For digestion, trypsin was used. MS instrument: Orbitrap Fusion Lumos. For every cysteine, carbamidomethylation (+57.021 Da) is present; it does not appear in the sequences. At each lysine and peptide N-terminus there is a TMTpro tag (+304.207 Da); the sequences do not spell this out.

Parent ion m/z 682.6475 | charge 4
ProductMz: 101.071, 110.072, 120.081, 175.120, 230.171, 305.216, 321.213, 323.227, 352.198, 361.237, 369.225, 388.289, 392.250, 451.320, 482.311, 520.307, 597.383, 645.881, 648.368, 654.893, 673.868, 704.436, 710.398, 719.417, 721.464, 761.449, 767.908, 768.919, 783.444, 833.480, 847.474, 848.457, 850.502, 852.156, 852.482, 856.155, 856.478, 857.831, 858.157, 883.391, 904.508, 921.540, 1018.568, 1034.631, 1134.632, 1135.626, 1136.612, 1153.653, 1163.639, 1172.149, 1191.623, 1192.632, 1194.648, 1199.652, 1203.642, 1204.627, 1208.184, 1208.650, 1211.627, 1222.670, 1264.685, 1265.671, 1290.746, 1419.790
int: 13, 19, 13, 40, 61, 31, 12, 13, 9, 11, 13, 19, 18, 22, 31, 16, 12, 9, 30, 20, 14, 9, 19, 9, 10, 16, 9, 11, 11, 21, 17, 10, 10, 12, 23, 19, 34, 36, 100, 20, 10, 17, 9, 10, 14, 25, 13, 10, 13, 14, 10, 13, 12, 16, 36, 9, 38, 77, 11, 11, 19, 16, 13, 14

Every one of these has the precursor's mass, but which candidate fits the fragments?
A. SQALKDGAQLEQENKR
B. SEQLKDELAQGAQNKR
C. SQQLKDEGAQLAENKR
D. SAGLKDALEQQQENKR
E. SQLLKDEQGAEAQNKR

Candidate C: SQQLKDEGAQLAENKR. Matches among the b and y ions: 10 for A, 6 for B, 20 for C, 6 for D and 6 for E.

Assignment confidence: confident, 99%
Annotation: 101.071: imm(Q), 175.120: y(1), 305.216: whole tag, 361.237: y(3)^2, 392.250: b(1), 520.307: b(2), 597.383: b(5)^2, 645.881: y(9)^2, 648.368: b(3), 654.893: b(6)^2, 704.436: y(3)-NH3, 710.398: y(10)^2, 719.417: b(7)^2, 721.464: y(3), 761.449: b(4), 767.908: y(11)^2, 783.444: b(9)^2, 833.480: y(4)-NH3, 847.474: b(10)^2, 850.502: y(4), 904.508: y(5)-NH3, 921.540: y(5), 1034.631: y(6), 1290.746: y(9), 1419.790: y(10)